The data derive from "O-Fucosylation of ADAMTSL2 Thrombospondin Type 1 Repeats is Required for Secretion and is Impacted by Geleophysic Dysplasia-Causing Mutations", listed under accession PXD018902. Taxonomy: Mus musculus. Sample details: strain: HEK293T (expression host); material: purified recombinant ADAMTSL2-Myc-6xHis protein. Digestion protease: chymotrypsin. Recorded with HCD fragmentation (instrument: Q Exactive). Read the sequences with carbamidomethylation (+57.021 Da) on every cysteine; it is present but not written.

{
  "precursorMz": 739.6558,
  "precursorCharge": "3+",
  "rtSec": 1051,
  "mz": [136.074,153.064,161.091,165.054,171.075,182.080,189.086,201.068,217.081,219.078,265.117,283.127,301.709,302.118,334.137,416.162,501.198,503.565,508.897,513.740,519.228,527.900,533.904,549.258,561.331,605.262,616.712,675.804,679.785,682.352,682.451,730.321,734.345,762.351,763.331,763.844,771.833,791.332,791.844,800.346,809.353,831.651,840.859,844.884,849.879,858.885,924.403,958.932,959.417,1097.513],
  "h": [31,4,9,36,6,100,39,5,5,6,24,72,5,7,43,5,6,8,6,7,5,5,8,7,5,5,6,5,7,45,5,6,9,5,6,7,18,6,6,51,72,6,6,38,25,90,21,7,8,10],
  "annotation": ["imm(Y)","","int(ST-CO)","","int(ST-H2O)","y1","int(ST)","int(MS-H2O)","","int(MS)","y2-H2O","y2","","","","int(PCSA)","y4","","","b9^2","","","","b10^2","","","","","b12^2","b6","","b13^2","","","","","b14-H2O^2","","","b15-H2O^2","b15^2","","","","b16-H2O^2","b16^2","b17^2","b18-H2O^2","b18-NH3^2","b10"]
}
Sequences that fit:
1) KLSSHEPCSATCTTGVMSTY: 99%
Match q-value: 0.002
Order taken from the database: K1-E6, P7-S9, T11-C12, T14-G15